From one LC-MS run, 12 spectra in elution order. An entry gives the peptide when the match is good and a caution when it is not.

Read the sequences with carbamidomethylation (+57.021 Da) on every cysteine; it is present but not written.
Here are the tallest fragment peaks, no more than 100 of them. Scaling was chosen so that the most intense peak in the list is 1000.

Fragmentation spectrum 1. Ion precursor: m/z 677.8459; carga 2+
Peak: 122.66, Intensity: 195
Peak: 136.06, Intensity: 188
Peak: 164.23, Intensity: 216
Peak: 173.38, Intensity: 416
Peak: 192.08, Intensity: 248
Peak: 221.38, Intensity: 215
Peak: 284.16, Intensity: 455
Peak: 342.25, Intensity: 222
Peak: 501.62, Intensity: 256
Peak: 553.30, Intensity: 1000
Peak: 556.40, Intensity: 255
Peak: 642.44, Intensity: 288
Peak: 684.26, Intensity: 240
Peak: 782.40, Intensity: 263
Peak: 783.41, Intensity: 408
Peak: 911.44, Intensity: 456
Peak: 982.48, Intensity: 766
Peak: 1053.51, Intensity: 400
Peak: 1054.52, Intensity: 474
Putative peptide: TSLAATYNDIASK, probability 0.90
Assigned peaks: 911.44 is y8 | 982.48 is y9 | 1053.51 is y10 | 284.16 is b3-H2O | 1054.52 is y10 iso1

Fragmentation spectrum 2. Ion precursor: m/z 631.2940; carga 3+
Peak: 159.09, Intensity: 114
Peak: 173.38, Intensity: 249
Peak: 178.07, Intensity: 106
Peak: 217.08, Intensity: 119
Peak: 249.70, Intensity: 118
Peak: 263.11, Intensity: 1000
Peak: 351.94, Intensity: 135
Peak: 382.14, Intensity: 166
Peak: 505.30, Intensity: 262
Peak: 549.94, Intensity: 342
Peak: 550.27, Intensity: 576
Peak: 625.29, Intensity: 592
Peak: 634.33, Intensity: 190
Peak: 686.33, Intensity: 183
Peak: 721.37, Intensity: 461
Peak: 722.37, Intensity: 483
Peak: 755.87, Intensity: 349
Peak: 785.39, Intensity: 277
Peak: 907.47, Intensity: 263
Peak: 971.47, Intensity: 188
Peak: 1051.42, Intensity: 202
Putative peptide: DEHGVSPQAWVDHTASR, probability 0.90
Assigned peaks: 686.33 is y6 | 785.39 is y7 | 971.47 is y8 | 755.87 is y14++ | 549.94 is y15+++ | 382.14 is b3 | 217.08 is a2 | 625.29 is parent-H2O+++ | 159.09 is W immonium | 550.27 is y15+++ iso1

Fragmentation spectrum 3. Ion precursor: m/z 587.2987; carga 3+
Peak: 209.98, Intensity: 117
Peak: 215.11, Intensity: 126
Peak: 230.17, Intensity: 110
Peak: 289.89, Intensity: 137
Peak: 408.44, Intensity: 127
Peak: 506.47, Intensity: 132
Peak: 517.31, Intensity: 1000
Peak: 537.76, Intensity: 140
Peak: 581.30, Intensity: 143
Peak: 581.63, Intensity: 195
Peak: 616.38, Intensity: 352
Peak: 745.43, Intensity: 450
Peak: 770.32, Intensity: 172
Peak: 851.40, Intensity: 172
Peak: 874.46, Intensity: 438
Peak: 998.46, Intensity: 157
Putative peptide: QQ[+0.9840]AKDQSVEQ[+0.9840]VGATLR, probability 0.40; or QQAKDQ[+0.9840]SVEQ[+0.9840]VGATLR, probability 0.35; or Q[+0.9840]QAKDQSVEQ[+0.9840]VGATLR, probability 0.10
Assigned peaks (top candidate): 517.31 is y5 | 616.38 is y6 | 745.43 is y7 | 874.46 is y8 | 770.32 is b7-NH3 | 998.46 is b9-NH3 | 581.30 is parent-H2O+++ | 581.63 is parent-NH3+++

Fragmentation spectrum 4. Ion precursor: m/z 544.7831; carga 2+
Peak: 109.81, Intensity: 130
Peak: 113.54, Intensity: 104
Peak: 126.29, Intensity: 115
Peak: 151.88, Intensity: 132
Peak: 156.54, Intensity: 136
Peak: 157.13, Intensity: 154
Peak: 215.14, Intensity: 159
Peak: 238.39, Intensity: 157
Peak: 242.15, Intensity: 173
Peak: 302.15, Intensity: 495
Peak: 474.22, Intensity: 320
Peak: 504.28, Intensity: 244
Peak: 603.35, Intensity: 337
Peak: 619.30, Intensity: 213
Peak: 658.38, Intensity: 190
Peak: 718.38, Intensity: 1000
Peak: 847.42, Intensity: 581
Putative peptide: GALEDVLERS, probability 0.90
Assigned peaks: 504.28 is y4 | 603.35 is y5 | 718.38 is y6 | 847.42 is y7 | 242.15 is b3

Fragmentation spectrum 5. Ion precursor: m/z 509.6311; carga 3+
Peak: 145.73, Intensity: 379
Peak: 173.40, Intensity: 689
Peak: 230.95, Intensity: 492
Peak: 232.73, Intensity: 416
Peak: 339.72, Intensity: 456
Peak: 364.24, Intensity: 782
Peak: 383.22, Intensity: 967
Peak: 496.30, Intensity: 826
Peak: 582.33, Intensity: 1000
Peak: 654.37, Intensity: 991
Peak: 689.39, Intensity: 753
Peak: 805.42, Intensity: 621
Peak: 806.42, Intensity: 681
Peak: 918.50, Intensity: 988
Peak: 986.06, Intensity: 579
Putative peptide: LLHPLDLAGTLAHR, probability 0.90
Assigned peaks: 383.22 is y3 | 496.30 is y4 | 654.37 is y6 | 582.33 is y11++ | 364.24 is b3 | 689.39 is b6

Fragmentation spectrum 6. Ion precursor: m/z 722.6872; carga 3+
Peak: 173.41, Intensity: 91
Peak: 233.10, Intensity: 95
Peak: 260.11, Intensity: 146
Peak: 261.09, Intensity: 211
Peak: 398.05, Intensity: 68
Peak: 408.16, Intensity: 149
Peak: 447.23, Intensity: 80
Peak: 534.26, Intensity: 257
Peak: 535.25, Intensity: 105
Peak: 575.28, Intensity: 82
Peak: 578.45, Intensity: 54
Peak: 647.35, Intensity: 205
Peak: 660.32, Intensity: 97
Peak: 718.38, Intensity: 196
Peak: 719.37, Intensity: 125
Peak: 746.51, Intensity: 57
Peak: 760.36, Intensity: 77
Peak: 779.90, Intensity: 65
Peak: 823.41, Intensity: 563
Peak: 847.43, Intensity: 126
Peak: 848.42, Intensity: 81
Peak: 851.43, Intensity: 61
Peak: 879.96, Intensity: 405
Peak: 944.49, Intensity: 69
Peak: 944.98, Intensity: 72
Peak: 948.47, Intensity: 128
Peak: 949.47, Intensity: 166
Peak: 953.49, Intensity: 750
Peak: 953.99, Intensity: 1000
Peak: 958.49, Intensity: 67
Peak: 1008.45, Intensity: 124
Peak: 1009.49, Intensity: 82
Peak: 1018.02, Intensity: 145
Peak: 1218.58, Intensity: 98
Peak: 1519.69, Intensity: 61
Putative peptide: MQ[+0.9840]FISDREPLTEALSNASR, probability 0.98
Assigned peaks: 447.23 is y4 | 534.26 is y5 | 647.35 is y6 | 718.38 is y7 | 847.43 is y8 | 948.47 is y9 | 779.90 is y14++ | 823.41 is y15++ | 879.96 is y16++ | 953.49 is y17++ | 1018.02 is y18++ | 261.09 is b2 | 408.16 is b3 | 1008.45 is b8 | 1218.58 is b10 | 660.32 is b11++ | 760.36 is b13++ | 944.49 is y17-H2O++ | 944.98 is y17-NH3++ | 1009.49 is y18-NH3++ | 233.10 is a2 | 953.99 is y17++ iso1

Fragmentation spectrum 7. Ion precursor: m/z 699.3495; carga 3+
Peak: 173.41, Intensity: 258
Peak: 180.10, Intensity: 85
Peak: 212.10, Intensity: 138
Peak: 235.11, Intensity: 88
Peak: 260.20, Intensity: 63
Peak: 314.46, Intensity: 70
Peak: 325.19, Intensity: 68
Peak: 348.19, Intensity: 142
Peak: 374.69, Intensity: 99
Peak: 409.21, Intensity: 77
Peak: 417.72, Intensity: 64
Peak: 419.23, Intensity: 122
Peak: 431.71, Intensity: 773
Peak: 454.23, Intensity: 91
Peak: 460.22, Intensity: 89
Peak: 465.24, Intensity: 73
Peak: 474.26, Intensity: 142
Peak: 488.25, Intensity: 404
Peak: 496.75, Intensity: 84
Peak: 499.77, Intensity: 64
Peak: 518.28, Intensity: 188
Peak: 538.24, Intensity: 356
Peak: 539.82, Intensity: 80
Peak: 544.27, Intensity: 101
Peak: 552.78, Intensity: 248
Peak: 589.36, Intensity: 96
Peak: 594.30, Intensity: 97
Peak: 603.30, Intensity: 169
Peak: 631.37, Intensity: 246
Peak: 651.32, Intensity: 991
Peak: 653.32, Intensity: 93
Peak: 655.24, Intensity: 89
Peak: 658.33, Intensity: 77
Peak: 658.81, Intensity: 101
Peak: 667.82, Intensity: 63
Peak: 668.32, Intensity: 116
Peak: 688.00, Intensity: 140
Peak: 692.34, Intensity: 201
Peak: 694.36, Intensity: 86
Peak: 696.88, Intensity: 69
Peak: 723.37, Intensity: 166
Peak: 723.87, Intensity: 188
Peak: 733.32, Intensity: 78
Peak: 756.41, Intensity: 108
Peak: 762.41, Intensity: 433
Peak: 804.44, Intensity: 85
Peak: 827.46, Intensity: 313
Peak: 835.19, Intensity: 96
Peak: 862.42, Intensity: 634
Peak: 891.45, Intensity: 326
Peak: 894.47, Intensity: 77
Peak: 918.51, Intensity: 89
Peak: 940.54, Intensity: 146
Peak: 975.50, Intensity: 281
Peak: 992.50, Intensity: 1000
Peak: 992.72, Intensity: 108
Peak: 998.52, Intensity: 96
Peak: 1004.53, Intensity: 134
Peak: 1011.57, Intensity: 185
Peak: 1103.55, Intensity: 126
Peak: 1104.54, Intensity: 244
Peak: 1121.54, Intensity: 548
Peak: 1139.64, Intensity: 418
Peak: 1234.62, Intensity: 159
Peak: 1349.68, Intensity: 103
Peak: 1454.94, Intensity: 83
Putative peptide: RHQ[+0.9840]DLPNLETEMLEEIK, probability 0.95
Assigned peaks: 260.20 is y2 | 518.28 is y4 | 631.37 is y5 | 762.41 is y6 | 891.45 is y7 | 992.50 is y8 | 496.75 is y8++ | 1121.54 is y9 | 1234.62 is y10 | 723.37 is y12++ | 538.24 is b4 | 651.32 is b5 | 374.69 is b6++ | 862.42 is b7 | 431.71 is b7++ | 975.50 is b8 | 488.25 is b8++ | 1104.54 is b9 | 552.78 is b9++ | 603.30 is b10++ | 667.82 is b11++ | 544.27 is b9-NH3++ | 594.30 is b10-H2O++ | 658.81 is b11-H2O++ | 212.10 is internal PN | 325.19 is internal LPN | 454.23 is internal PNLE | 723.87 is y12++ iso1

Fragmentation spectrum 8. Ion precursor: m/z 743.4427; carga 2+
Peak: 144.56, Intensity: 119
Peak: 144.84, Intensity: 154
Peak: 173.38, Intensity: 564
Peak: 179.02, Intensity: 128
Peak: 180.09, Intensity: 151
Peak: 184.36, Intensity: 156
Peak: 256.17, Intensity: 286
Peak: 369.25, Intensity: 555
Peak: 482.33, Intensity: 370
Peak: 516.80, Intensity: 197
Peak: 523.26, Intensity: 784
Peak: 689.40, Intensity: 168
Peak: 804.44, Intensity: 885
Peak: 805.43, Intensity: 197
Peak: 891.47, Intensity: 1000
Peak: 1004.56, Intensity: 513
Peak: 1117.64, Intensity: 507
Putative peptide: LAALLLSPAIPQAAH, probability 0.90
Assigned peaks: 523.26 is y5 | 804.44 is y8 | 891.47 is y9 | 1004.56 is y10 | 1117.64 is y11 | 256.17 is b3 | 369.25 is b4 | 482.33 is b5

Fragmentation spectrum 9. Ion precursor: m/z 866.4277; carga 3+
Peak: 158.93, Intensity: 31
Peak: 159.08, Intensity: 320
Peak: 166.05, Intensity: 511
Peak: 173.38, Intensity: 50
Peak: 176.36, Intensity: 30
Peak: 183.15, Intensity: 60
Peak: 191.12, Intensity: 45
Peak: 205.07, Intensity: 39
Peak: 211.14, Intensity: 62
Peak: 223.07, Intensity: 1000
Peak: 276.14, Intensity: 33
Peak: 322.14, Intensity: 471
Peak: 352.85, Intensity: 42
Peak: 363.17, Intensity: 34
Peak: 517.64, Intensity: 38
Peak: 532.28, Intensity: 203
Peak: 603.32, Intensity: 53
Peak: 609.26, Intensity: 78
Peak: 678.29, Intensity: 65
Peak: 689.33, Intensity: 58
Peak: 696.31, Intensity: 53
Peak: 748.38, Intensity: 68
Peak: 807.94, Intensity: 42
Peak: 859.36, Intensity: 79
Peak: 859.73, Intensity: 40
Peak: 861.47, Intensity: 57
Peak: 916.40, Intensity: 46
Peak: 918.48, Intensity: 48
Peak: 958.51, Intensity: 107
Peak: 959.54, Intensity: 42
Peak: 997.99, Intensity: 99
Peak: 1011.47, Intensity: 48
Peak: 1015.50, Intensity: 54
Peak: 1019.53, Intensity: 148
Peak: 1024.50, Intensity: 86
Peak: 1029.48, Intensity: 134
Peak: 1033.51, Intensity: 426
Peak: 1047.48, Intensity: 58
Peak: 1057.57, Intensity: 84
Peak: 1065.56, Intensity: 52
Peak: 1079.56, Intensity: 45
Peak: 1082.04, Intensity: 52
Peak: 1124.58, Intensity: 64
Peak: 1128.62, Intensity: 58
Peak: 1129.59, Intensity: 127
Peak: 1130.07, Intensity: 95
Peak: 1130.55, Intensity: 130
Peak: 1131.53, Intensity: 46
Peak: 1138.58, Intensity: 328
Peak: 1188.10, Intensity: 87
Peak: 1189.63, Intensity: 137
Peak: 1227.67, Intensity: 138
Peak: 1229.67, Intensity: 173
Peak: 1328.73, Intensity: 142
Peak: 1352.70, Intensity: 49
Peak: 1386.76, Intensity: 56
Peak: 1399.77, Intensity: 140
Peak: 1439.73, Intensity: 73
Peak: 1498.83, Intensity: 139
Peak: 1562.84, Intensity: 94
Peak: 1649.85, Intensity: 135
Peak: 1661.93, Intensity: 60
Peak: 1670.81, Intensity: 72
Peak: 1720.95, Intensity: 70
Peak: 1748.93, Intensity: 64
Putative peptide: FAGSTYSYGITGLSGAHPLNAPIVGM[+15.9949], probability 0.90
Assigned peaks: 166.05 is y1 | 223.07 is y2 | 322.14 is y3 | 532.28 is y5 | 603.32 is y6 | 276.14 is b3 | 363.17 is b4 | 1047.48 is b10 | 1670.81 is b17 | 997.99 is b20++ | 1033.51 is b21++ | 1082.04 is b22++ | 1138.58 is b23++ | 1188.10 is b24++ | 159.08 is y2-CH4SO | 205.07 is y2-H2O | 1128.62 is y12-CH4SO | 1328.73 is y14-CH4SO | 609.26 is b6-H2O | 696.31 is b7-H2O | 859.36 is b8-H2O | 916.40 is b9-H2O | 1029.48 is b10-H2O | 1024.50 is b21-H2O++ | 1129.59 is b23-H2O++ | 1130.07 is b23-NH3++ | 191.12 is a2 | 183.15 is internal PL-CO | 211.14 is internal PL

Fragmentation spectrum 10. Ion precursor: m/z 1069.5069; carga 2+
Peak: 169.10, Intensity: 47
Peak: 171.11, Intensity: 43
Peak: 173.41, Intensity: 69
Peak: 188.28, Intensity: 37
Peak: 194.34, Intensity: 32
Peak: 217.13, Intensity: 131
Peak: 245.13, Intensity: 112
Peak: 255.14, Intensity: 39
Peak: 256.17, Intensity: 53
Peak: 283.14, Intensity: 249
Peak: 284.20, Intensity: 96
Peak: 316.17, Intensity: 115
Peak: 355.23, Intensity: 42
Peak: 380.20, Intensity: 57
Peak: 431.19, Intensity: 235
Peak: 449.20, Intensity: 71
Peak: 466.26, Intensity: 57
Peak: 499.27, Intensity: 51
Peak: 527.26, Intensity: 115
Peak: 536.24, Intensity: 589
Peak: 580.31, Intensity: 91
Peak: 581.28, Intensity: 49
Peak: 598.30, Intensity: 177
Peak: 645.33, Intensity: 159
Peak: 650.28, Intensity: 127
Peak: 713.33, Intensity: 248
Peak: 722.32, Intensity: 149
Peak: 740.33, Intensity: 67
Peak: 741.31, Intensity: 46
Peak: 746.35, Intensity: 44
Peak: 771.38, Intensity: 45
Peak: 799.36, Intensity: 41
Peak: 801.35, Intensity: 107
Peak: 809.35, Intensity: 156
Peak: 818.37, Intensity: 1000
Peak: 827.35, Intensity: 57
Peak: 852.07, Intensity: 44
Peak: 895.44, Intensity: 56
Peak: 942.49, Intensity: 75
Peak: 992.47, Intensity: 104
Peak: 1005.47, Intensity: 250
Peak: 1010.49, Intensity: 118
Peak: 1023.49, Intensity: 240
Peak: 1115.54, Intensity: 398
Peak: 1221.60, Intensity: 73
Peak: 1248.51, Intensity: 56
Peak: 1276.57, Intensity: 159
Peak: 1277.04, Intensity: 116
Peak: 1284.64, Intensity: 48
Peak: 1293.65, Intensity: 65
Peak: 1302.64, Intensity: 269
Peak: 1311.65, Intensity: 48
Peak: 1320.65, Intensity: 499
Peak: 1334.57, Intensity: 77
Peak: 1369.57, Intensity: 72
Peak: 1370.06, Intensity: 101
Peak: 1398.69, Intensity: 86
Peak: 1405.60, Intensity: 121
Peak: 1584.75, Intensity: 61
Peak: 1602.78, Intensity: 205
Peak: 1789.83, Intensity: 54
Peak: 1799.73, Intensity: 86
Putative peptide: GYGTPTYSPVPTVPANPFADS, probability 0.90
Assigned peaks: 536.24 is y5 | 650.28 is y6 | 818.37 is y8 | 1115.54 is y11 | 1311.65 is y13 | 1398.69 is y14 | 740.33 is b7 | 827.35 is b8 | 1023.49 is b10 | 1221.60 is b12 | 1320.65 is b13 | 1602.78 is b16 | 801.35 is y8-NH3 | 1293.65 is y13-H2O | 722.32 is b7-H2O | 809.35 is b8-H2O | 1005.47 is b10-H2O | 1302.64 is b13-H2O | 799.36 is a8 | 169.10 is internal PA | 217.13 is internal PF-CO | 245.13 is internal PF | 283.14 is internal PAN | 316.17 is internal PFA | 380.20 is internal PANP | 431.19 is internal PFAD | 449.20 is internal PTYS | 527.26 is internal PANPF | 580.31 is internal PTVPAN | 598.30 is internal PANPFA | 645.33 is internal PTYSPV

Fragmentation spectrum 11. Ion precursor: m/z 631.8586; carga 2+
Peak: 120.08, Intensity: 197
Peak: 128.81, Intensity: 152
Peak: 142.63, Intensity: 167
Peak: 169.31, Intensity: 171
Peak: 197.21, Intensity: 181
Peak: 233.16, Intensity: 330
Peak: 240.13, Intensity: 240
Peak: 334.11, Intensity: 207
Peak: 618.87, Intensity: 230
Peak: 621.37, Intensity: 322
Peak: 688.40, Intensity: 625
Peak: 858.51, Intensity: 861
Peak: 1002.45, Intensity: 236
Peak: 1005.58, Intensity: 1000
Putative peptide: ASVFGITLAEVR, probability 0.90
Assigned peaks: 688.40 is y6 | 858.51 is y8 | 1005.58 is y9 | 240.13 is b3-H2O | 120.08 is F immonium

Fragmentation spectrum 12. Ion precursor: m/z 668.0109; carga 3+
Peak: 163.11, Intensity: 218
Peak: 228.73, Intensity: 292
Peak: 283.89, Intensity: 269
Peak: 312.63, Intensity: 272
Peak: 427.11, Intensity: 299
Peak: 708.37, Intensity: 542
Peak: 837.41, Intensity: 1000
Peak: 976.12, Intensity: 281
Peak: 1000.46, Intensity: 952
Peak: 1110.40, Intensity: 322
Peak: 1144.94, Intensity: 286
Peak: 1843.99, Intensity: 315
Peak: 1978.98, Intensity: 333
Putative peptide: TVQQFLTAIYEN[+0.9840]GFIEK, probability 0.55
Assigned peaks: 708.37 is y6 | 837.41 is y7 | 1000.46 is y8

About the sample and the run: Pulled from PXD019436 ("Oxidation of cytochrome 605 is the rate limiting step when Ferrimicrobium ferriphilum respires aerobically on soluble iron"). Species sampled: Ferrimicrobium acidiphilum DSM 19497. Proteins were subjected to digestion with trypsin. Instrument: Orbitrap Fusion, HCD.